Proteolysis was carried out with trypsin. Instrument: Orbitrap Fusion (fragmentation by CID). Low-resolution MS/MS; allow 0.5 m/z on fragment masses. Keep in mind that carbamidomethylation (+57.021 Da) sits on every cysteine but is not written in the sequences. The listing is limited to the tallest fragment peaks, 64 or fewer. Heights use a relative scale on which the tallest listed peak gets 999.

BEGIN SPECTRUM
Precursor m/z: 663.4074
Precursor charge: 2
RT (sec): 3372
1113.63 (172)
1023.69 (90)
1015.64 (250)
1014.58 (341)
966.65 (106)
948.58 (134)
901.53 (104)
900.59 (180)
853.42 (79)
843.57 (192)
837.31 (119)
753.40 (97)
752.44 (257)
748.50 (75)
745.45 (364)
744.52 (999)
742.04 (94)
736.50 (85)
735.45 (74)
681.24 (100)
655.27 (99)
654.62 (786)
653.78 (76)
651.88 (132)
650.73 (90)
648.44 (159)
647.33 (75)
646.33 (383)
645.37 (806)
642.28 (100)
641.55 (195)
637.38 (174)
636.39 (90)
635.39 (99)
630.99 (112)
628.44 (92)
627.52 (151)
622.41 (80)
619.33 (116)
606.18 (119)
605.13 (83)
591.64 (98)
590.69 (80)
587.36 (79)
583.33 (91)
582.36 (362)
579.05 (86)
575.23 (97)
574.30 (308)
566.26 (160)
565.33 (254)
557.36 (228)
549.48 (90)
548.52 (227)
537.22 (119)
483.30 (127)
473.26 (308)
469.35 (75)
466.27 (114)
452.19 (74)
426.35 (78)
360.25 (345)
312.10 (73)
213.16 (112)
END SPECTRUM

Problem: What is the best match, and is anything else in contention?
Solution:
  VLVNGVVATLGQR (near certain)

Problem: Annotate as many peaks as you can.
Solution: 744.52 [y7], 645.37 [y6], 654.62 [prec-H2O++], 646.33 [y6 M+1], 745.45 [y7 M+1], 582.36 [b6], 360.25 [y3], 1014.58 [y10], 473.26 [y4], 574.30 [y5], 752.44 [b8], 565.33 [b6-NH3], 1015.64 [y10 M+1], 557.36 [y11++ or y5-NH3], 843.57 [y8], 900.59 [y9], 1113.63 [y11], 948.58 [b10-H2O], 483.30 [b5], 466.27 [b5-NH3], 213.16 [b2], 966.65 [b10], 901.53 [y9 M+1], 753.40 [b8 M+1], 575.23 [y5 M+1], 583.33 [b6 M+1], 1023.69 [b11], 853.42 [b9], 426.35 [b4], 735.45 [b8-NH3], 312.10 [b3]